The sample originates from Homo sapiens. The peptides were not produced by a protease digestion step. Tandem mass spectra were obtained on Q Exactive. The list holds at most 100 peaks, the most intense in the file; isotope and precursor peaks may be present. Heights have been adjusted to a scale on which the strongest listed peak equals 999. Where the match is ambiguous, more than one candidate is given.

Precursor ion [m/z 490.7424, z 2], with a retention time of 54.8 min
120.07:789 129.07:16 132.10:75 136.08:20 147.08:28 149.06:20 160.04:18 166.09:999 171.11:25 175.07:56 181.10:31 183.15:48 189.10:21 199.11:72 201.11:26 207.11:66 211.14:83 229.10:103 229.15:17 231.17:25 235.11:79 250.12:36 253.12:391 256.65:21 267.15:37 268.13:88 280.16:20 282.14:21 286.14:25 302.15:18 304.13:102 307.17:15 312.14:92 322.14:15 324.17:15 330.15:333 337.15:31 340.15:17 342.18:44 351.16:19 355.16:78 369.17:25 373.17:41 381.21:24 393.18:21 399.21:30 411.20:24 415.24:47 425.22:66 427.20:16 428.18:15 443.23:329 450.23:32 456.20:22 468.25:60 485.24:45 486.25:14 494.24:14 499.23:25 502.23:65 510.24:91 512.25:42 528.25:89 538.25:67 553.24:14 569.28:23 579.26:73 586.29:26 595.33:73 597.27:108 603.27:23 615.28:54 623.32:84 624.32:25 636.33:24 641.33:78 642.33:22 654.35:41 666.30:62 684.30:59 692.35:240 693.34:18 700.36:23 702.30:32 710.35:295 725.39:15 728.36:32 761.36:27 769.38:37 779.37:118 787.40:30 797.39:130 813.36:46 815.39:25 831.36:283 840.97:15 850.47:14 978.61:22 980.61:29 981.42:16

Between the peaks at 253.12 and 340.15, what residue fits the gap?
The residue mass of serine (S) is 87.03, which matches the gap of 87.03.

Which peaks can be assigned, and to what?
166.09 (y1+ +F), 253.12 (y2+ +S), 340.15 (y3+ +S), 538.25 (y5+ +PT), 211.14 (b2+ +IP), 342.18 (b3+ +M), 443.23 (b4+ +T), 641.33 (b6+ +PT), 728.36 (b7+ +S), 235.11 (y2-H2O+), 322.14 (y3-H2O+), 324.17 (b3-H2O+), 425.22 (b4-H2O+), 623.32 (b6-H2O+), 710.35 (b7-H2O+), 797.39 (b8-H2O+), 183.15 (a2+), 415.24 (a4+), 312.14 (int(PMT-H2O)), 330.15 (int(PMT)), 373.17 (int(PTSS)), 427.20 (int(PMTP)), 528.25 (int(PMTPT)), 615.28 (int(PMTPTS))

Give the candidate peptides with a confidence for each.
IPMTPTSSF
Estimated probability: 98%

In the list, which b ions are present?
b2, b3, b4, b6 and b7.

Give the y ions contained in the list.
y1, y2, y3 and y5.

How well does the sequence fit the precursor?
Theoretical m/z 490.7415; mass error +1.8 ppm.